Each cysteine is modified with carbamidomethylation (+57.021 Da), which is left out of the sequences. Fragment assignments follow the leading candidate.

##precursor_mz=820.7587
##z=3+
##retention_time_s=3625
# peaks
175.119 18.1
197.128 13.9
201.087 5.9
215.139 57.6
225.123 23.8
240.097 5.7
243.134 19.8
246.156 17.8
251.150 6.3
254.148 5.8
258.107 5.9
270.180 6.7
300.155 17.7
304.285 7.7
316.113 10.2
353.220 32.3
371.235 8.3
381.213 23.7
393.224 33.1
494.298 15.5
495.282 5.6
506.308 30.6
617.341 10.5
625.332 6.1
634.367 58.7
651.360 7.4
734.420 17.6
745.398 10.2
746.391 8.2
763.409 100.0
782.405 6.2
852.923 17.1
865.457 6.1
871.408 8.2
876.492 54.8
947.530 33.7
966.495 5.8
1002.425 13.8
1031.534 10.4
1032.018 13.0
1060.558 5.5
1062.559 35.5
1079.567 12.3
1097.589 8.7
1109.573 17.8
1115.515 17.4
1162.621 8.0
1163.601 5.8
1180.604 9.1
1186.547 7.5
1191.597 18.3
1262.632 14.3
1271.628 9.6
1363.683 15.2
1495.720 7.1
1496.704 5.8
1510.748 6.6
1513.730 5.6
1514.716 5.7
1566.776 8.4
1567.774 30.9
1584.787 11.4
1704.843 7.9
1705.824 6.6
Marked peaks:
175.119 y1 +R
246.156 y2 +A
393.224 y3 +F
506.308 y4 +L
634.367 y5 +Q
763.409 y6 +E
876.492 y7 +L
947.530 y8 +A
1062.559 y9 +D
1191.597 y10 +E
1262.632 y11 +A
1363.683 y12 +T
1510.748 y13 +F
1567.774 y14 +G
1704.843 y15 +H
852.923 y15 2+
1031.534 y18 2+ +LML
1109.573 y20 2+ +GV
243.134 b2 +EL
300.155 b3 +G
1097.589 b10
1513.730 b14
1584.787 b15 +A
617.341 y5-NH3
745.398 y6-H2O
746.391 y6-NH3
225.123 b2-H2O
381.213 b4-H2O
494.298 b5-H2O
625.332 b6-H2O
1079.567 b10-H2O
1495.720 b14-H2O
1566.776 b15-H2O
215.139 a2
201.087 AE internal
240.097 EQ-H2O internal
251.150 LH internal
258.107 EQ internal
270.180 LGV internal
316.113 AED internal
Rank 1: ELGVLMLHGFTAEDALEQLFAR
Est. probability: 99%
Modifications: none | Elemental formula: C111H174N28O33S | Matched intensity: 78% | Backbone bonds with an ion: 18 of 21 | Observed mass: 2459.254 Da | Order not shown by the fragments: E1-L2, L5-L7

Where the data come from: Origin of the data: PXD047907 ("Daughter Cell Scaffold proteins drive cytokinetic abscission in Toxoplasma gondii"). Species: Toxoplasma gondii GT1. Conditions of this sample: material: tachyzoites. Proteolysis was carried out with trypsin. The mass spectrometer was Q Exactive.